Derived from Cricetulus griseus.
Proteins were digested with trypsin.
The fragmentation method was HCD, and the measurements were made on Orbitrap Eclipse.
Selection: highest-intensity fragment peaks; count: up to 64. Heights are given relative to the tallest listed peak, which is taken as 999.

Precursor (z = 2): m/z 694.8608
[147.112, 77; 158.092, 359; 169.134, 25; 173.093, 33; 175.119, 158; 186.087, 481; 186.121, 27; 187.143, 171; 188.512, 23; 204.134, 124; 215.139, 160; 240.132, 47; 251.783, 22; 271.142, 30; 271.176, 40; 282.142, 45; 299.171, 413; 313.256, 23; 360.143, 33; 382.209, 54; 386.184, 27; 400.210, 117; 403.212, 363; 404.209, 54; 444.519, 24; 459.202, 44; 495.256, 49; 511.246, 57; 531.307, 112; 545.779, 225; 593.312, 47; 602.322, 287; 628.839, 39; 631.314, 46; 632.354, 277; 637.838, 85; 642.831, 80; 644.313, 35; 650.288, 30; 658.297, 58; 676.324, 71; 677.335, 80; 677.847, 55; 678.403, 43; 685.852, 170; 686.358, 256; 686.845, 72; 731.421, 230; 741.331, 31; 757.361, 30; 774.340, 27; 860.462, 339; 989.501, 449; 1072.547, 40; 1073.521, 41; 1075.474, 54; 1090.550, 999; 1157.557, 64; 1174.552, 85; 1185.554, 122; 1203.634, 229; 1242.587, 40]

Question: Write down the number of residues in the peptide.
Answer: Length: 12 residues.

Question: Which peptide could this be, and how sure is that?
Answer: NALTEEVTKPMR
P(correct): 99%

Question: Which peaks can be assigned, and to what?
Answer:
m/z 1090.55: y9
m/z 186.09: b2
m/z 989.50: y8
m/z 299.17: b3
m/z 403.21: y3
m/z 158.09: a2
m/z 860.46: y7
m/z 602.32: y10²⁺
m/z 632.35: y5
m/z 686.36: prec-H2O²⁺ iso1
m/z 731.42: y6
m/z 1203.63: y10
m/z 545.78: y9²⁺
m/z 187.14: internal LT-CO
m/z 685.85: prec-H2O²⁺
m/z 215.14: internal LT
m/z 175.12: y1
m/z 531.31: y4
m/z 637.84: y11²⁺
m/z 658.30: b6
m/z 511.25: b5-H2O
m/z 382.21: b4-H2O
m/z 495.26: y8²⁺
m/z 593.31: y10-H2O²⁺
m/z 282.14: b3-NH3
m/z 1073.52: y9-NH3
m/z 271.18: a3
m/z 1072.55: y9-H2O
m/z 628.84: y11-H2O²⁺
m/z 757.36: b7
m/z 386.18: y3-NH3